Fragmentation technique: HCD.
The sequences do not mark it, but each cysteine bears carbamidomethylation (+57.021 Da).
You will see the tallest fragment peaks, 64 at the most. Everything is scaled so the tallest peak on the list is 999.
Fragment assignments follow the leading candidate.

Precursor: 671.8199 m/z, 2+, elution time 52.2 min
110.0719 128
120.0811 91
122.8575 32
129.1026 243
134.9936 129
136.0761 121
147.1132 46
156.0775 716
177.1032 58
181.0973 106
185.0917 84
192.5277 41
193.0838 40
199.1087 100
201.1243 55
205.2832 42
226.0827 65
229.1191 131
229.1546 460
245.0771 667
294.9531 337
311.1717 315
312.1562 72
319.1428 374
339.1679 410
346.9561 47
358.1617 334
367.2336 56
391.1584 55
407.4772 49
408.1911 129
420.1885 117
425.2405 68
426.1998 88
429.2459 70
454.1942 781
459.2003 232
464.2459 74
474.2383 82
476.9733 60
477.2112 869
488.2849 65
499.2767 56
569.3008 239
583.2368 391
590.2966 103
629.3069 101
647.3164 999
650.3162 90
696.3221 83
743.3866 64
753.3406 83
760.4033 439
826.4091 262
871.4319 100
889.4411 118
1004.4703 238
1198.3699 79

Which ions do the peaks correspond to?
y1 (156.08) | y2 (319.14) | y3 (420.19) | y4 (477.21) | y5 (590.30) | y6 (647.32) | y7 (760.40) | y8 (889.44) | y9 (1004.47) | b2 (226.08) | b3 (339.17) | b4 (454.19) | b5 (583.24) | b6 (696.32) | b7 (753.34) | y4-H2O (459.20) | y6-H2O (629.31) | y8-H2O (871.43) | a3 (311.17) | a4 (426.20) | LD-CO internal (201.12) | LD internal (229.12) | DE internal (245.08) | LDE internal (358.16) | imm. H (110.07) | imm. Y (136.08)

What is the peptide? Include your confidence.
(pyro)-QNLDELGIGTYH
Certainty: confident

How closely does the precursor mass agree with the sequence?
Error +3.8 ppm vs. calculated m/z 671.8173.

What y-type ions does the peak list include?
y1, y2, y3, y4, y5, y6, y7, y8 and y9.

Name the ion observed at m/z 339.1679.
m/z: 339.1679 | Ion: b3 | Description: the first 3 residues (QNL), charge 1+

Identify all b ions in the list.
b2, b3, b4, b5, b6 and b7.